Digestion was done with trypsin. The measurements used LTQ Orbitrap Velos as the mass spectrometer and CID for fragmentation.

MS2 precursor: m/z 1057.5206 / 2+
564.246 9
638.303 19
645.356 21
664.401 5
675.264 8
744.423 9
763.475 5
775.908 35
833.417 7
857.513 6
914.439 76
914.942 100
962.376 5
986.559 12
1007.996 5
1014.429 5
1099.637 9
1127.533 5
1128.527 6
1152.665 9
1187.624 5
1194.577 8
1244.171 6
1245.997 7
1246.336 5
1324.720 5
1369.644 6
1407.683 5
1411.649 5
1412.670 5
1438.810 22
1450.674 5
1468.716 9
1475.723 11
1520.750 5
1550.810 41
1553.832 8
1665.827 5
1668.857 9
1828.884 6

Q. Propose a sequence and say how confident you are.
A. VWYDPEGDFLEVLFEKK, fairly high

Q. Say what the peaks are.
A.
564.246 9 b4
638.303 19 ?
645.356 21 ?
664.401 5 y5
675.264 8 ?
744.423 9 ?
763.475 5 y6
775.908 35 y13++
833.417 7 y14++
857.513 6 ?
914.439 76 ?
914.942 100 y15++
962.376 5 b8
986.559 12 ?
1007.996 5 y16++
1014.429 5 ?
1099.637 9 ?
1127.533 5 ?
1128.527 6 ?
1152.665 9 y9
1187.624 5 ?
1194.577 8 ?
1244.171 6 ?
1245.997 7 ?
1246.336 5 ?
1324.720 5 y11
1369.644 6 ?
1407.683 5 ?
1411.649 5 ?
1412.670 5 ?
1438.810 22 ?
1450.674 5 b12
1468.716 9 ?
1475.723 11 ?
1520.750 5 ?
1550.810 41 y13
1553.832 8 ?
1665.827 5 y14
1668.857 9 ?
1828.884 6 y15

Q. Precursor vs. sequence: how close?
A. Theoretical m/z 1057.5277; mass error -6.7 ppm.